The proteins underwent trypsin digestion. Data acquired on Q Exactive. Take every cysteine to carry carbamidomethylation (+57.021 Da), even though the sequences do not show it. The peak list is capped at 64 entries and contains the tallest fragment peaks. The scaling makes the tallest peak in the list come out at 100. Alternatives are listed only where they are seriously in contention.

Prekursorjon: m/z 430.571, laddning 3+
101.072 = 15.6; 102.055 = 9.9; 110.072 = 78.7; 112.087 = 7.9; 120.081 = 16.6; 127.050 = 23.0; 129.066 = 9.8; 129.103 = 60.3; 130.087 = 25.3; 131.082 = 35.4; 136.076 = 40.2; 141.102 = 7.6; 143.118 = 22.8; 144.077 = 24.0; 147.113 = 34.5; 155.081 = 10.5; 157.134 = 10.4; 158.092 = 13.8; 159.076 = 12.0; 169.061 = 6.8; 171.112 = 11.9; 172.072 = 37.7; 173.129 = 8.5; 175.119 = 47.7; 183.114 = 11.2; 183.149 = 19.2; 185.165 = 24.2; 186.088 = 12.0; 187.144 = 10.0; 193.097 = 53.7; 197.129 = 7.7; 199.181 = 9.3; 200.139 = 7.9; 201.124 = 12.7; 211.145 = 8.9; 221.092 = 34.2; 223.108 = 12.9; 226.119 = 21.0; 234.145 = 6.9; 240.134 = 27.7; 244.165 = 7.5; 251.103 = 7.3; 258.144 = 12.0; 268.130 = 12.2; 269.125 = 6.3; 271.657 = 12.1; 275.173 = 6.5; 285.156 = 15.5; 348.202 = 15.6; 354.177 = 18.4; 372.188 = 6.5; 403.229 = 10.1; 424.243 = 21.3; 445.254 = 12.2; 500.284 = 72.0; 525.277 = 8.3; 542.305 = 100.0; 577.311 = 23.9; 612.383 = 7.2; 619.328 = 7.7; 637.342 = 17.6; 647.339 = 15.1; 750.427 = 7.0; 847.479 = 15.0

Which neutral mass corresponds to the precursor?
Evaluating 3 × (m/z − 1.00728) gives 1288.691 Da.

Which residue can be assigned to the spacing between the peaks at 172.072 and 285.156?
The gap equals 113.084 and corresponds to leucine or isoleucine (L/I), which has a residue mass of 113.084.

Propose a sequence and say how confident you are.
NGLSAPLHPGAQK
ID confidence: very high

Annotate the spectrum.
y1: 147.113
y2: 275.173
y4: 403.229
y5: 500.284
y6: 637.342
y7: 750.427
y8: 847.479
y8^2: 424.243
b2: 172.072
b3: 285.156
b4: 372.188
y1-18: 129.103
y1-17: 130.087
y2-17: 258.144
b3-17: 268.130
b4-18: 354.177
a2: 144.077
PGA internal: 226.119
PLH internal: 348.202
PLHP internal: 445.254
imm Q: 101.072
imm H: 110.072

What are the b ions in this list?
b2, b3 and b4.

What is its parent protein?
TRAP transporter solute receptor, TAXI family (L490_3055, A0ABR4RBG6), residues 314 to 326.

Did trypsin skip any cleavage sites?
The peptide contains none.

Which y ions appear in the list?
y1, y2, y4, y5, y6, y7 and y8.